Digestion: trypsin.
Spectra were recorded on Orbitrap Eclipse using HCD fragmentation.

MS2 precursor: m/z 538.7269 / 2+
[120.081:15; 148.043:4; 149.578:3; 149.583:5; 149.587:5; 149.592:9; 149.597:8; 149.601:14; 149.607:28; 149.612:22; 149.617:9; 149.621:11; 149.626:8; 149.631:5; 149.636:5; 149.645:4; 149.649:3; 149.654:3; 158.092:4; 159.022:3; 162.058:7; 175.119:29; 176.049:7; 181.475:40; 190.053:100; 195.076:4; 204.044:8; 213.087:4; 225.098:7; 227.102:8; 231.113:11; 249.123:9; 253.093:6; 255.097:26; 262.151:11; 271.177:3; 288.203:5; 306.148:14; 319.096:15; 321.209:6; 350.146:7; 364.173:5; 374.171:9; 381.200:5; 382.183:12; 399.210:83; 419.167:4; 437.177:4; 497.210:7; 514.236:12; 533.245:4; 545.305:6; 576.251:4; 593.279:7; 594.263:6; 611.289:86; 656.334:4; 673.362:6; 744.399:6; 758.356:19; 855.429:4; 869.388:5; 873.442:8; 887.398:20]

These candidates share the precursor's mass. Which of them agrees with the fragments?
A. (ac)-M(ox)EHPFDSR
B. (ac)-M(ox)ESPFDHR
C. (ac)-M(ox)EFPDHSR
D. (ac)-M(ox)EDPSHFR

The answer is C. Matching the b and y ions to the spectrum gives 6 for A, 5 for B, 10 for C and 5 for D.

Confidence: confident
Peak identities: 175.12 = y1 | 262.15 = y2 | 399.21 = y3 | 514.24 = y4 | 611.29 = y5 | 306.15 = y5 2+ | 758.36 = y6 | 887.40 = y7 | 190.05 = b1 | 319.10 = b2 | 158.09 = y1-NH3 | 381.20 = y3-H2O | 382.18 = y3-NH3 | 497.21 = y4-NH3 | 593.28 = y5-H2O | 594.26 = y5-NH3 | 869.39 = y7-H2O | 255.10 = b2-CH4SO | 162.06 = a1 | 213.09 = int(PD) | 225.10 = int(HS) | 253.09 = int(DH) | 350.15 = int(PDH) | 374.17 = int(EFP) | 437.18 = int(PDHS) | 120.08 = Imm-F